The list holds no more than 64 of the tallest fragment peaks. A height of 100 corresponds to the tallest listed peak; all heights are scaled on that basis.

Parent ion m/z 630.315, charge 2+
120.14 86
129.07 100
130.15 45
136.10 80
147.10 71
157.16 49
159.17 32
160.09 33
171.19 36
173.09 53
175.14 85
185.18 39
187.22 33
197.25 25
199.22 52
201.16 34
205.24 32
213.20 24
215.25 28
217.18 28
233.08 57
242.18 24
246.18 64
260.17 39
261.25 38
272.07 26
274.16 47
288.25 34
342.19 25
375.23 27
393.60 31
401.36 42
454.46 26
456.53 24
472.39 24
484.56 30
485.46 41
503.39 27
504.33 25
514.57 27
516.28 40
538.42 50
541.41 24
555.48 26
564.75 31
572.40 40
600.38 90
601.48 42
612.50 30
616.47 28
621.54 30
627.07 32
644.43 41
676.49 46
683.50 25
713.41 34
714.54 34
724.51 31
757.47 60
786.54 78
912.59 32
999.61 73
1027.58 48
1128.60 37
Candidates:
1) MTDSTWHLIR 0.99
PTMs: none
Formula: C55H86N16O16S
Share of listed intensity explained: 24%
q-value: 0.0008
From protein: Transcription termination/antitermination protein NusG (nusG, P57151)
Measured neutral mass: 1258.615 Da
Marked peaks:
120.14 86 n/a
129.07 100 n/a
130.15 45 n/a
136.10 80 n/a
147.10 71 n/a
157.16 49 y1-H2O
159.17 32 W immonium
160.09 33 n/a
171.19 36 n/a
173.09 53 n/a
175.14 85 y1
185.18 39 n/a
187.22 33 n/a
197.25 25 n/a
199.22 52 n/a
201.16 34 n/a
205.24 32 a2
213.20 24 n/a
215.25 28 b2-H2O
217.18 28 n/a
233.08 57 b2
242.18 24 n/a
246.18 64 n/a
260.17 39 n/a
261.25 38 n/a
272.07 26 n/a
274.16 47 n/a
288.25 34 y2
342.19 25 n/a
375.23 27 n/a
393.60 31 n/a
401.36 42 y3
454.46 26 n/a
456.53 24 n/a
472.39 24 n/a
484.56 30 n/a
485.46 41 n/a
503.39 27 n/a
504.33 25 n/a
514.57 27 y8^2
516.28 40 n/a
538.42 50 y4
541.41 24 n/a
555.48 26 n/a
564.75 31 y9^2
572.40 40 n/a
600.38 90 n/a
601.48 42 n/a
612.50 30 n/a
616.47 28 n/a
621.54 30 p-H2O^2
627.07 32 n/a
644.43 41 n/a
676.49 46 n/a
683.50 25 n/a
713.41 34 n/a
714.54 34 n/a
724.51 31 y5
757.47 60 n/a
786.54 78 n/a
912.59 32 y7
999.61 73 n/a
1027.58 48 y8
1128.60 37 y9

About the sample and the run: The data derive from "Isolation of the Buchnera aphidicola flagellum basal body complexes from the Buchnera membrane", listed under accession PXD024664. The sample analysed here came from Buchnera aphidicola str. APS (Acyrthosiphon pisum). Tests a procedure to isolate flagellum basal body complexes from the membrane of the aphid endosymbiont Buchnera aphidicola. Samples were taken at five successive purification steps (lysate, pH 10, first spin, third spin, final pellet) and analysed by proteomics to follow the enrichment of flagellum-related proteins. Conditions of this sample: strain: APS (symbiont of Acyrthosiphon pisum); material: Buchnera cells isolated from pea aphids; host: Acyrthosiphon pisum line LSR1, 4th instar. The protease used was trypsin. Instrument | Orbitrap Fusion. Fragments were measured at unit resolution, so match them within 0.5 m/z.